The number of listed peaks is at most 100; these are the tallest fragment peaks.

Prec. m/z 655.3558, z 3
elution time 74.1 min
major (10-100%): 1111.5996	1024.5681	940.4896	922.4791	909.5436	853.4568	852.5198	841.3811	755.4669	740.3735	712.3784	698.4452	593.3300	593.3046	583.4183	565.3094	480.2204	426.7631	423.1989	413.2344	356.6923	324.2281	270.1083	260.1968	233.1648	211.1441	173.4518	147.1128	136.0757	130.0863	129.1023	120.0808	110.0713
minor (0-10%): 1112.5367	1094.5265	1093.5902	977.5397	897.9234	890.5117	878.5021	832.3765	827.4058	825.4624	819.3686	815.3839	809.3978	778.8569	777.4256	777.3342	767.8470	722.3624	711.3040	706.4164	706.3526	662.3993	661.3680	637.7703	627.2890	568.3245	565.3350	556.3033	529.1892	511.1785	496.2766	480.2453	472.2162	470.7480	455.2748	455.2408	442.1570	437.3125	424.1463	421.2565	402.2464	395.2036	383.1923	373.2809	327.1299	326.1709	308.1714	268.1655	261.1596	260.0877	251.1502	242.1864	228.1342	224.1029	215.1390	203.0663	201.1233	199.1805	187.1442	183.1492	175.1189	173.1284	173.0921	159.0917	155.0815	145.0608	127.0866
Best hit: GDIHGLFLSN(deam)GPGDPLILK
Estimated confidence: almost certain, 99%
PTMs: deamidation on N10
Molecular formula: C90H142N22O27
Calculated monoisotopic mass: 1963.0415 Da
Error: +2.1 ppm
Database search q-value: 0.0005
From protein: Carbamoyl phosphate synthase small chain (carA, A0AA86E0F3)
Position in protein: 234-252
Precursor neutral mass: 1963.046 Da
Order not shown by the fragments: G1-H4, P15-L16
Labelled peaks:
147.1128: y1
260.1968: y2
373.2809: y3
187.1442: y3^2+
583.4183: y5
698.4452: y6
755.4669: y7
852.5198: y8
426.7631: y8^2+
909.5436: y9
455.2748: y9^2+
1024.5681: y10
1111.5996: y11
556.3033: y11^2+
423.1989: b4
480.2204: b5
593.3046: b6
740.3735: b7
853.4568: b8
940.4896: b9
470.7480: b9^2+
1112.5367: b11
129.1023: y1-H2O
130.0863: y1-NH3
242.1864: y2-H2O
1093.5902: y11-H2O
722.3624: b7-H2O
922.4791: b9-H2O
1094.5265: b11-H2O
145.0608: a2
395.2036: a4
565.3094: a6
712.3784: a7
825.4624: a8
127.0866: internal GP-CO
155.0815: internal GP
173.1284: internal LS-CO
183.1492: internal PL-CO
201.1233: internal LS
203.0663: internal SN(deam)
211.1441: internal PL
233.1648: internal LF-CO
251.1502: internal IH
260.0877: internal SN(deam)G
261.1596: internal LF
270.1083: internal N(deam)GP
308.1714: internal IHG
324.2281: internal PLI
326.1709: internal DPL
327.1299: internal N(deam)GPG
383.1923: internal GDPL
421.2565: internal IHGL
437.3125: internal PLIL
455.2408: internal HGLF
480.2453: internal PGDPL
593.3300: internal PGDPLI
110.0713: imm H
120.0808: imm F

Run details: The study's record names Sulfurospirillum multivorans and Sulfurospirillum cavolei NBRC 109482. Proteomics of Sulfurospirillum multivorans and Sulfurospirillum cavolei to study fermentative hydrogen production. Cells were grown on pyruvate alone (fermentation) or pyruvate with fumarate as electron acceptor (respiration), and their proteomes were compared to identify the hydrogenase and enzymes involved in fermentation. Conditions of this sample: material: cells; extract: crude extract, short SDS gel cleanup. Peptides were generated by digestion with trypsin. Fragmentation was carried out by HCD, with Orbitrap Fusion as the instrument.